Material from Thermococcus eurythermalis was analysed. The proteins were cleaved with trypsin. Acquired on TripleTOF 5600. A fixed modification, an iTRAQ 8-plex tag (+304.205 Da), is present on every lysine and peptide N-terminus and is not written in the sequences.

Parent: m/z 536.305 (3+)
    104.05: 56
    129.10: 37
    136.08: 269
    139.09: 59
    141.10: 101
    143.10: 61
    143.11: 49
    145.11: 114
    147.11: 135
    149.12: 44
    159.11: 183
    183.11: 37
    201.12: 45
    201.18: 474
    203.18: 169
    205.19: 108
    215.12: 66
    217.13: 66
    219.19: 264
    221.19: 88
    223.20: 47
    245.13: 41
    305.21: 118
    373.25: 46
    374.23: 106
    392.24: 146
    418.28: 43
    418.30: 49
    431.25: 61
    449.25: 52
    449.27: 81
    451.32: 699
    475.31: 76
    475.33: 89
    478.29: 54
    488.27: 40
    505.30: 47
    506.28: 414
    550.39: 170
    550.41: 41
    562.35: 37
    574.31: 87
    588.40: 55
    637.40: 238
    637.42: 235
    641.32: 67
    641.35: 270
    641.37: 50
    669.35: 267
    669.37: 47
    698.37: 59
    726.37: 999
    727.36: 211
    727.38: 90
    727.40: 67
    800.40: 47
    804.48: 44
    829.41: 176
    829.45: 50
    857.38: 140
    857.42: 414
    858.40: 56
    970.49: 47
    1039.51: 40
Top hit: SGGYGMISVK - 0.99
Molecular formula: C57[13C]14H119N17[15N]2O20S
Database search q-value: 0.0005
From protein: Fibrillarin-like rRNA/tRNA 2'-O-methyltransferase (flpA, A0A097QR47)
Location: 169-178
Protein's organism: Thermococcus eurythermalis
Fragment ions: imm M = 104.05 | imm Y = 136.08 | int IS-18 = 183.11 | int IS = 201.12 | int MI-28 = 217.13 | int MI = 245.13 | cleaved tag = 305.21 | b1 = 392.24 | b2-18 = 431.25 | b2 = 449.27 | y1 = 451.32 | a3 = 478.29 | b3-18 = 488.27 | b3 = 506.28 | y2 = 550.39 | y3 = 637.42 | a4 = 641.35 | b4 = 669.35 | a5 = 698.37 | b5 = 726.37 | b5 isotope = 727.38 | a6 = 829.41 | b6 = 857.42 | b7 = 970.49 | b8-18 = 1039.51